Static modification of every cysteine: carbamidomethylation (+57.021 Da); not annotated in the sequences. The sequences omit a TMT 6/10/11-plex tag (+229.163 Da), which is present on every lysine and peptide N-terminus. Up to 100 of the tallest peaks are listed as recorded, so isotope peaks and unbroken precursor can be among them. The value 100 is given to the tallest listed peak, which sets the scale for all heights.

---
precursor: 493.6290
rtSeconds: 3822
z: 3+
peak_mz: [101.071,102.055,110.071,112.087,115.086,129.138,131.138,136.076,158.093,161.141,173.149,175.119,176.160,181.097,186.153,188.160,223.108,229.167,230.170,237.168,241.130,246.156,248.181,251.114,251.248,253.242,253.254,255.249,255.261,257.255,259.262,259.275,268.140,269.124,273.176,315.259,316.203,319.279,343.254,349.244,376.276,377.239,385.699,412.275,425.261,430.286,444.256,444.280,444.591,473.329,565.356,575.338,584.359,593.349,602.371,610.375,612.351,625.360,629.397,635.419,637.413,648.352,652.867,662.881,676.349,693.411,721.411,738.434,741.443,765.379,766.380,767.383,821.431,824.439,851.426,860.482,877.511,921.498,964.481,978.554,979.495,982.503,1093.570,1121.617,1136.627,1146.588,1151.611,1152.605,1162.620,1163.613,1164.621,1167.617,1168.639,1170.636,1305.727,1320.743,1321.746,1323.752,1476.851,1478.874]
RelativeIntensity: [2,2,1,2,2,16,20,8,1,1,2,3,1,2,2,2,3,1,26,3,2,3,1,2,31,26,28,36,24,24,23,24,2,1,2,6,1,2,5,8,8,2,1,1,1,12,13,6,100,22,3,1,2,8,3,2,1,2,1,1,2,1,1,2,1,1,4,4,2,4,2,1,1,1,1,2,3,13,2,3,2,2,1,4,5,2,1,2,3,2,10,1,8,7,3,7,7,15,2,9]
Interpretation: ISYQREPK [0.99]
Modified residues: only the fixed ones
Formula: C61[13C]8H113N15[15N]2O18
Error: -0.5 ppm
Intensity explained: 26%
Backbone bonds with an ion: 7 of 7
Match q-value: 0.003
Observed mass: 1477.865 Da
Residues whose order the peaks leave open: none
Peak labels:
m/z 101.071: imm Q
m/z 102.055: imm E
m/z 112.087: imm R-NH3
m/z 129.138: reporter
m/z 131.138: reporter
m/z 136.076: imm Y
m/z 230.170: intact tag
m/z 237.168: y2^2+
m/z 315.259: a1
m/z 343.254: b1
m/z 376.276: y1
m/z 412.275: b2-H2O
m/z 430.286: b2
m/z 473.329: y2
m/z 565.356: a3
m/z 575.338: b3-H2O
m/z 584.359: y3-H2O
m/z 593.349: b3
m/z 602.371: y3
m/z 693.411: a4
m/z 721.411: b4
m/z 741.443: y4-NH3
m/z 860.482: b5-NH3
m/z 877.511: b5
m/z 1136.627: y7
m/z 1478.874: prec

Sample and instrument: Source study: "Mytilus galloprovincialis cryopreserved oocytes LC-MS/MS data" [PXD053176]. Sample from Mytilus galloprovincialis. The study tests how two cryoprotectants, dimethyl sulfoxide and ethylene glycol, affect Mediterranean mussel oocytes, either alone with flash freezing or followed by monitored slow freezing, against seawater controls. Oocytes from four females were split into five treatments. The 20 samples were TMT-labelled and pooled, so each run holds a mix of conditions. Sample conditions: material: oocytes; multiplexed conditions: seawater control, DMSO 1.5 M, ethylene glycol 1.5 M, each cryoprotectant with flash freezing or monitored slow freezing; fraction: 4. The peptides result from digestion with trypsin. The experiment used LTQ Orbitrap Elite as its mass spectrometer.